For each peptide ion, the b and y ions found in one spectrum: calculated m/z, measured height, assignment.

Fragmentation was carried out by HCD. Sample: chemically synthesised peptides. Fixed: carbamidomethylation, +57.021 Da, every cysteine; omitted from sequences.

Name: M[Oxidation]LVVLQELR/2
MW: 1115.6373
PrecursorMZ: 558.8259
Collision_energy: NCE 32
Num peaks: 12
175.12 7 y1
261.13 42 b2
288.20 12 y2
329.70 1 y5++
360.20 54 b3
417.25 5 y3
459.26 4 b4
545.30 19 y4
658.39 48 y5
757.46 100 y6
856.53 85 y7
969.61 10 y8

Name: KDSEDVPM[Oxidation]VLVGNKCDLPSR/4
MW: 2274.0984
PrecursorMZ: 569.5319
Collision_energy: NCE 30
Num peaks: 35
175.12 7 y1
180.11 2 y3++
244.13 6 b2
262.15 2 y2
288.12 2 b5++
337.65 2 b6++
359.20 36 y3
374.18 3 y6++
386.18 24 b7++
438.22 8 y7++
459.70 24 b8++
460.20 14 b4
472.29 25 y4
495.25 7 y8++
509.23 6 b9++
523.76 50 y9++
534.61 100 y14+++
565.77 7 b10++
573.29 95 y10++
575.23 35 b5
587.31 13 y5
629.83 63 y11++
674.30 93 b6
679.37 48 y12++
747.35 26 y6
752.88 14 y13++
801.41 14 y14++
875.44 4 y7
902.42 3 b16++
918.39 25 b8
989.48 3 y8
1017.46 16 b9
1046.50 10 y9
1130.54 3 b10
1145.57 3 y10

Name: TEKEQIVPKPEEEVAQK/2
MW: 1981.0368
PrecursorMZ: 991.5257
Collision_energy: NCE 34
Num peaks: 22
147.11 7 y1
231.10 7 b2
275.17 12 y2
346.21 22 y3
359.19 8 b3
445.28 7 y4
488.24 27 b4
574.32 7 y5
616.29 26 b5
703.36 8 y6
729.38 27 b6
828.45 27 b7
854.44 3 b15++
876.48 9 y15++
929.46 55 y8
1057.55 9 y9
1154.61 100 y10
1253.67 34 y11
1366.76 9 y12
1537.77 4 b13
1623.86 4 y14
1636.84 4 b14